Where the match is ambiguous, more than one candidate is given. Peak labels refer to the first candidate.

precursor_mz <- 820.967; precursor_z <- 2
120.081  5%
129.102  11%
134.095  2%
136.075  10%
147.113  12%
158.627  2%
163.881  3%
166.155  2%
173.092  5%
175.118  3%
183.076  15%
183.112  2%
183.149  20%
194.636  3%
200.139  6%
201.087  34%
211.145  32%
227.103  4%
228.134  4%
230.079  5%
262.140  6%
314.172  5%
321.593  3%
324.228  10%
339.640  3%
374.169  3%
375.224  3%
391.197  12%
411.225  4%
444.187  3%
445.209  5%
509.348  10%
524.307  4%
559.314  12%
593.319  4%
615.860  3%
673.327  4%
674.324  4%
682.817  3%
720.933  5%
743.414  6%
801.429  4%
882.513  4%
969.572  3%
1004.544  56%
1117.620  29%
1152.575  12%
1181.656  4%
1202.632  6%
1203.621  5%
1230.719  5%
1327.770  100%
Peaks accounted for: y(1) +K = 147.113 | y(2) +D = 262.140 | y(3) +L = 375.224 | y(5) +FA = 593.319 | y(9) = 1004.544 | y(10) +I = 1117.620 | y(10) 2+ = 559.314 | y(11) +L = 1230.719 | y(11) 2+ = 615.860 | y(12) +P = 1327.770 | y(13) 2+ +L = 720.933 | b(2) +EA = 201.087 | b(3) +L = 314.172 | b(4) +P = 411.225 | b(5) +L = 524.307 | y(1)-H2O = 129.102 | y(7)-H2O = 801.429 | b(2)-H2O = 183.076 | a(2) = 173.092 | internal-LP-CO = 183.149 | internal-LP = 211.145 | internal-PE = 227.103 | internal-LPL = 324.228 | internal-PEF = 374.169 | internal-PEFA = 445.209 | internal-PLIGK = 509.348 | Imm-F = 120.081
Likeliest peptide: EALPLIGKPEFALDK
Confidence: 0.99
Intensity explained: 77%
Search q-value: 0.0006
From protein: Pyrimidodiazepine synthase-like (LOC113501099, A0A7E5WB72)
Species: Trichoplusia ni
Precursor neutral mass: 1639.919 Da
Peptide ends: one end was not made by the enzyme

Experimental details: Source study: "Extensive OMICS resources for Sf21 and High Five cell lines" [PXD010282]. The study's record names Spodoptera frugiperda and Trichoplusia ni. Sample conditions: strain: High Five; material: cells; extract: tryptic peptides, high pH reversed-phase prefractionated; method: MaxQuant Andromeda peak list, HCD FTMS. Proteins were proteolysed with trypsin. Where isotope peaks gave a fragment's charge, it was converted to its singly charged m/z.